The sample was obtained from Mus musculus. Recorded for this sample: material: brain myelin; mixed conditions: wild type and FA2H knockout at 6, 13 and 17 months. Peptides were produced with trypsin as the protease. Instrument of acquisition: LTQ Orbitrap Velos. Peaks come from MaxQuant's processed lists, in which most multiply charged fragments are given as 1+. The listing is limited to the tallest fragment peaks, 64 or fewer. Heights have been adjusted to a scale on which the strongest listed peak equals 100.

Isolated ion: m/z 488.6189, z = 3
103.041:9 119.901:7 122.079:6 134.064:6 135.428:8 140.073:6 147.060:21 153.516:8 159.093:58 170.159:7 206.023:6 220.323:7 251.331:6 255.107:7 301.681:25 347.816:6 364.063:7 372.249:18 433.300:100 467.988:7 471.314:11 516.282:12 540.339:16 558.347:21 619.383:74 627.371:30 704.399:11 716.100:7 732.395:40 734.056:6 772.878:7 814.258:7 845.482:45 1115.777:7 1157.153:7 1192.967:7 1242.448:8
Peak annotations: 433.300: y2; 619.383: y3; 372.249: b2; 471.314: b3; 558.347: b4; 732.395: b5; 845.482: b6; 301.681: y3-NH3(2+); 540.339: b4-H2O; 704.399: a5; 159.093: imm W
Suggested sequence: [+229.1629]-AAVSC[+71.0371]LWGK[+229.1629]
Confidence in the match: 99%
Formula: C61[13C]8H112N14[15N]2O16S
Mass error: -1.6 ppm
Neutral mass: 1462.835 Da